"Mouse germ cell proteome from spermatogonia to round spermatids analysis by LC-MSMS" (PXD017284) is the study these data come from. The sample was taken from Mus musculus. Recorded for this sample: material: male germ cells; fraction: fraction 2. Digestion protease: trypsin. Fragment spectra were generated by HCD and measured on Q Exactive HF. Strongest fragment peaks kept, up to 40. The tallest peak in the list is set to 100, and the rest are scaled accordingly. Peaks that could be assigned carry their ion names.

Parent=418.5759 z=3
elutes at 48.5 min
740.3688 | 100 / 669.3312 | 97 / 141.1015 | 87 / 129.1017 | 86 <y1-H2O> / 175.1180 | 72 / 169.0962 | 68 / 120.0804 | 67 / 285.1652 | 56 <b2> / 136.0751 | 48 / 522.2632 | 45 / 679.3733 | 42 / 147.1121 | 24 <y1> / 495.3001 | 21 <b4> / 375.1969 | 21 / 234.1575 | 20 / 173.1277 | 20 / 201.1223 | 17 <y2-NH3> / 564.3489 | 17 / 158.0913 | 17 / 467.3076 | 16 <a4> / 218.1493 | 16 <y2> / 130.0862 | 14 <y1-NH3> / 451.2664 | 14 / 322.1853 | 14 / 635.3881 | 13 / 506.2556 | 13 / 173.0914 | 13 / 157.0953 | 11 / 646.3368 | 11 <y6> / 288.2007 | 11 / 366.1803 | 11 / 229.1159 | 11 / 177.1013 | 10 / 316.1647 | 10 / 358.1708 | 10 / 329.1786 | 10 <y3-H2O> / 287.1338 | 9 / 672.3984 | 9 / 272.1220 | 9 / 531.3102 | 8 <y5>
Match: RQPILDAIEAK, high
Modified residues: none; Molecular formula: C55H96N16O17; Calculated monoisotopic mass: 1252.7139 Da; Precursor mass error: -6.4 ppm; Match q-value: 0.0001; Protein match: Serine/threonine-protein kinase 4 (Stk4, Q9JI11); Residues: 470-480; Measured neutral mass: 1252.706 Da